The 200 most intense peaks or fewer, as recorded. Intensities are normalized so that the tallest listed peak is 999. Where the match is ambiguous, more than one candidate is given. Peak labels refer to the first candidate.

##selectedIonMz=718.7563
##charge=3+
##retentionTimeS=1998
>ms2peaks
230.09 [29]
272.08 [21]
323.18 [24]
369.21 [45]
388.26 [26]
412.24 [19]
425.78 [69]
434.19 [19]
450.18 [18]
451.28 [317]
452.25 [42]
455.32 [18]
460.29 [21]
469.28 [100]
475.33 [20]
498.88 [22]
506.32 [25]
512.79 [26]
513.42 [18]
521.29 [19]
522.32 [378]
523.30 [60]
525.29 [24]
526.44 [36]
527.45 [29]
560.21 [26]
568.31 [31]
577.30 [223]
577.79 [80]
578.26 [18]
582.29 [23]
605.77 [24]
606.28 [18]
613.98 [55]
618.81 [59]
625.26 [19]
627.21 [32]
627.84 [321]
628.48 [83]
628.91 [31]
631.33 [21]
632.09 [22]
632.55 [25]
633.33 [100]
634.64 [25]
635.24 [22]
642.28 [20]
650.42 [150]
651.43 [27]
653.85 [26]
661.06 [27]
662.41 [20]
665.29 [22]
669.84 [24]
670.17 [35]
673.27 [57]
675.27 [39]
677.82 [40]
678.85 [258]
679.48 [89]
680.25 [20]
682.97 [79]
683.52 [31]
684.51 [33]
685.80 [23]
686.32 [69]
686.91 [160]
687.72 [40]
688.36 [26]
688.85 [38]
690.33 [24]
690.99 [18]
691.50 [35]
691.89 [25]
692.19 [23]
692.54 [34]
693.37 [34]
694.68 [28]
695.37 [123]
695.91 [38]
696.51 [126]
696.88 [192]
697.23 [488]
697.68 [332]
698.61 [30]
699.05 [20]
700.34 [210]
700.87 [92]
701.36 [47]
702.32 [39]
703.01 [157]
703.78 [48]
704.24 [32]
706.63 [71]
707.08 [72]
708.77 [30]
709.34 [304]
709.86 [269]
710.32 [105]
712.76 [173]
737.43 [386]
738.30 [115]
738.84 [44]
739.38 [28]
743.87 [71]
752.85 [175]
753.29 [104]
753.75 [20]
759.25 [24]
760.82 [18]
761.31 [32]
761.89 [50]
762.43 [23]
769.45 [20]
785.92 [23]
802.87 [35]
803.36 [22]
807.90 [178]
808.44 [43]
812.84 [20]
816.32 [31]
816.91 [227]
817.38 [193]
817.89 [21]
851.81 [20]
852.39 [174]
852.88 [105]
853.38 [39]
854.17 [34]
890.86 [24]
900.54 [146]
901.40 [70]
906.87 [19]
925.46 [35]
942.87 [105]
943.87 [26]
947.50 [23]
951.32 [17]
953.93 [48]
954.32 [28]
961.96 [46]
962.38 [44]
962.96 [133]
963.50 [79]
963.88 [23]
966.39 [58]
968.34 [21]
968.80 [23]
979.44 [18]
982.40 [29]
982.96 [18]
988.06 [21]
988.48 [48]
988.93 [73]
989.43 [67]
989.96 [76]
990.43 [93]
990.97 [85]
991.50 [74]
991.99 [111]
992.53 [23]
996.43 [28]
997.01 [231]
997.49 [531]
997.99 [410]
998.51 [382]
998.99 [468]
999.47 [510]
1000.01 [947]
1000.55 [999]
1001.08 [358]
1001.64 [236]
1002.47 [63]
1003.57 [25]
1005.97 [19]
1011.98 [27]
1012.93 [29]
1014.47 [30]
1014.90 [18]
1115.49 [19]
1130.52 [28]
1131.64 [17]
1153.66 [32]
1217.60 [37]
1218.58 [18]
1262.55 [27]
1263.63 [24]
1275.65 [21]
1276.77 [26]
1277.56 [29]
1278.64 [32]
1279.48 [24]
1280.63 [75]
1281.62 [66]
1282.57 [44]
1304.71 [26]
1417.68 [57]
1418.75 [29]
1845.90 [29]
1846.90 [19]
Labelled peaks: 451.28 is y1, 522.32 is y2, 650.42 is y3, 900.54 is y5, 1130.52 is y7, 1217.60 is y8, 1304.71 is y9, 1417.68 is y10, 469.28 is b3++, 1153.66 is b5, 577.30 is b5++, 627.84 is b6++, 752.85 is b8++, 816.91 is b9++, 852.39 is b10++, 633.33 is y3-NH3, 807.90 is b9-H2O++, 700.34 is b7-H2O++ or y10-H2O++, 709.34 is y10++ or b7++, 737.43 is y4 or b1, 712.76 is precursor-H2O+++, 452.25 is y1 13C, 523.30 is y2 13C, 651.43 is y3 13C, 901.40 is y5 13C, 1131.64 is y7 13C, 1218.58 is y8 13C, 1418.75 is y10 13C
Candidates:
* [+304.2071]-K[+304.2071]LSSETYSQAK[+304.2071]	confident, 99%
Molecular formula: C77[13C]21H163N17[15N]6O29
Theoretical neutral mass: 2153.2514 Da
Error: -2.0 ppm
Bond coverage: 9 of 10
From protein: RNA cytosine C(5)-methyltransferase NSUN2 (NSUN2, Q08J23)
Protein positions: 640-650
Species: Homo sapiens

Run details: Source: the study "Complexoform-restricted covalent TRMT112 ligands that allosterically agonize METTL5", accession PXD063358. Species of origin: Homo sapiens. Conditions of this sample: strain: Ramos; material: cells; extract: streptavidin enrichment of probe-labelled proteins (protein-directed ABPP); method: TMT multiplex, MS3, Orbitrap; multiplexed conditions: DMSO or competitors FWG-1A, FWG-1B, FWG-2A, FWG-2B (50 µM, 3 h) followed by alkyne probes FWG-3A, FWG-3B, FWG-4A, FWG-4B (10 µM, 1 h); fraction: 10. The proteins were cleaved with trypsin. Fragmentation mode: CID. Fragment tolerance: 0.5 m/z.